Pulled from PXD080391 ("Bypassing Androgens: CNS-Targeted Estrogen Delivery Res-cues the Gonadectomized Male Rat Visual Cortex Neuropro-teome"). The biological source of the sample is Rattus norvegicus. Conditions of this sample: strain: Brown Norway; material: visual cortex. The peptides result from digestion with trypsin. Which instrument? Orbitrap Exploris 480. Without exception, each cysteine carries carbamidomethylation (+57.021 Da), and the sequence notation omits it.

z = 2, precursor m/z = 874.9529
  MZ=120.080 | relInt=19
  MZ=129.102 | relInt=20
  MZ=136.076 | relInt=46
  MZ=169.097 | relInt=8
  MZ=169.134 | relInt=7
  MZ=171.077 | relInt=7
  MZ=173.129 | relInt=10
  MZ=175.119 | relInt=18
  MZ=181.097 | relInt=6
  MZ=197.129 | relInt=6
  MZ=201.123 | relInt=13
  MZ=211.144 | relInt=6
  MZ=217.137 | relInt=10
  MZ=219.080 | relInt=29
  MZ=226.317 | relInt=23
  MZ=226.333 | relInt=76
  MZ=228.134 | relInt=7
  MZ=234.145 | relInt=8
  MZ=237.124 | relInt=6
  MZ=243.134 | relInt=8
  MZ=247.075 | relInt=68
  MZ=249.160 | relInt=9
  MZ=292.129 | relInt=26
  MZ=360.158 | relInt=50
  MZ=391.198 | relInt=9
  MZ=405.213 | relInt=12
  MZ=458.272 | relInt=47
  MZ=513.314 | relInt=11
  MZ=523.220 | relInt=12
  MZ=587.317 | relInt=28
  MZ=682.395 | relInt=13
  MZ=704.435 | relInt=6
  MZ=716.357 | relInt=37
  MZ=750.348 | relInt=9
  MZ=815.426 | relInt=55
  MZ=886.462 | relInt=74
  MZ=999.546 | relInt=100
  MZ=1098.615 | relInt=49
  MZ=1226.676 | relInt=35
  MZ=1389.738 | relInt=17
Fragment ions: imm Y (136.076) | y1 (175.119) | a2 (219.080) | int(QV) (228.134) | b2 (247.075) | int(YQ) (292.129) | b3 (360.158) | int(YQV) (391.198) | int(LYQ) (405.213) | y4 (458.272) | b4 (523.220) | y5 (587.317) | y6 (716.357) | b6 (750.348) | y7 (815.426) | y8 (886.462) | y9 (999.546) | y10 (1098.615) | y11 (1226.676) | y12 (1389.738)
Candidate sequences:
- DMLYQVLAVEEPSVR | fairly high
Formula: C77H125N19O25S | Calculated monoisotopic mass: 1747.8815 Da | Matched intensity: 73% | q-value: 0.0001 | Neutral mass: 1747.891 Da